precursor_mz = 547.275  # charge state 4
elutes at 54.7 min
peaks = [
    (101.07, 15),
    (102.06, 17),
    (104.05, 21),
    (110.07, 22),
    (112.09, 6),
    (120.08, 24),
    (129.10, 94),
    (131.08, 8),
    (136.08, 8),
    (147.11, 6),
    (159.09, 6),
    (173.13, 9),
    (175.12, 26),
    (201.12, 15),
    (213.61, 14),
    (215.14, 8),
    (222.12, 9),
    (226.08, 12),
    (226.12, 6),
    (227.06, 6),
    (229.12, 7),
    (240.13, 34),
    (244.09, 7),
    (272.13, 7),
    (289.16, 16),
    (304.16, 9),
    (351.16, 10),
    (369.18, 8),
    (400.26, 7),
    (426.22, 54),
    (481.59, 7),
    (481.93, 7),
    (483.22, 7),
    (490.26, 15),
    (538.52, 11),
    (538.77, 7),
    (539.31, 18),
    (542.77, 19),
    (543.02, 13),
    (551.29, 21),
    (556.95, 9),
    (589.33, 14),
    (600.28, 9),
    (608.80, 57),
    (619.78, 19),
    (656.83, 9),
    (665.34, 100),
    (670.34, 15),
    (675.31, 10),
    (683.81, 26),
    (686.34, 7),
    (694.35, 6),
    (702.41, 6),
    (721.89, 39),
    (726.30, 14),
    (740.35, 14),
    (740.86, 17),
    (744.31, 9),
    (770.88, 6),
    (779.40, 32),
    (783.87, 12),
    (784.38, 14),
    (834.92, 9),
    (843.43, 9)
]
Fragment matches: 101.07 immonium Q, 102.06 a1, 104.05 immonium M, 110.07 immonium H, 112.09 immonium R-NH3, 120.08 immonium F, 175.12 y1, 201.12 int(DL-CO), 213.61 y3 2+, 226.08 int(EN-H2O), 229.12 int(DL), 240.13 b2-H2O, 244.09 int(EN), 272.13 y2-NH3, 289.16 y2, 369.18 b3-H2O, 426.22 y3, 481.59 y11 3+, 481.93 y11 3+ isotope, 483.22 b4-H2O, 539.31 y4, 542.77 prec-H2O 4+, 543.02 prec-NH3 4+, 551.29 y8 2+, 600.28 y9-NH3 2+, 608.80 y9 2+, 656.83 y10-NH3 2+, 665.34 y10 2+, 670.34 y5, 686.34 y16 3+, 721.89 y11 2+, 726.30 b6-H2O, 744.31 b6, 770.88 y12-NH3 2+, 779.40 y12 2+, 834.92 y13-NH3 2+, 843.43 y13 2+
Proposed peptides:
#1 EKENQDLLDRFQMLHNR	0.99
PTMs: none
Calculated mass: 2185.0698 Da
Share of listed intensity explained: 66%
Bonds covered: 12 of 16
From protein: Centrosomal protein of 135 kDa (CEP135, Q66GS9)
Protein's organism: Homo sapiens
Neutral mass: 2185.071 Da
Residues the ladder does not order: K2-N4, R10-Q12

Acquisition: Sample origin: Homo sapiens. Sample details: material: ejaculated spermatozoa. Peptides were generated by digestion with trypsin. Fragmentation by HCD.